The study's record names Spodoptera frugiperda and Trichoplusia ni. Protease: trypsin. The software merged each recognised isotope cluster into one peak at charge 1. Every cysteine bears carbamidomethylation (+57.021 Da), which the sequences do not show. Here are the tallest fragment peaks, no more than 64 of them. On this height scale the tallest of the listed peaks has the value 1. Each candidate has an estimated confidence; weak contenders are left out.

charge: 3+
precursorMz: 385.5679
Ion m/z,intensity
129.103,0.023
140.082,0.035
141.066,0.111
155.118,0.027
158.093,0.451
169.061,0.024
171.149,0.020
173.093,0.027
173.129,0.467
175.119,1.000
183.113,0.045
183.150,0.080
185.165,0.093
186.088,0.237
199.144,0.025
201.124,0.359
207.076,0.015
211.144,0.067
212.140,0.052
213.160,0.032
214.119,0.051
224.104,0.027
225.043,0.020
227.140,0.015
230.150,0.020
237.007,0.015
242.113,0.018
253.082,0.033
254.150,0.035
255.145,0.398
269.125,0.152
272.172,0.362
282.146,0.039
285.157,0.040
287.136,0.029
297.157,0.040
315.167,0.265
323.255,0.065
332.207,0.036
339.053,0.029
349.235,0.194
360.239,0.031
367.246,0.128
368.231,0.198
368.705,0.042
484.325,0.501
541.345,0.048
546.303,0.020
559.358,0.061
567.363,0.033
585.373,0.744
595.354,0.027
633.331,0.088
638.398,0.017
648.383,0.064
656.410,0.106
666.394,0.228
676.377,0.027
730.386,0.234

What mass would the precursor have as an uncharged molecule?
M = (m/z − 1.00728) × 3 = 1153.682 Da.

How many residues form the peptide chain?
11 residues in total.

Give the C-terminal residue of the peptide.
Arginine, R.

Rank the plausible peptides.
IVVLPSADGKR - 0.99

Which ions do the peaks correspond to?
y1-NH3 158.093, y1 175.119, a2 185.165, b2 213.160, y3 360.239, y5 546.303, y6 633.331, y7 730.386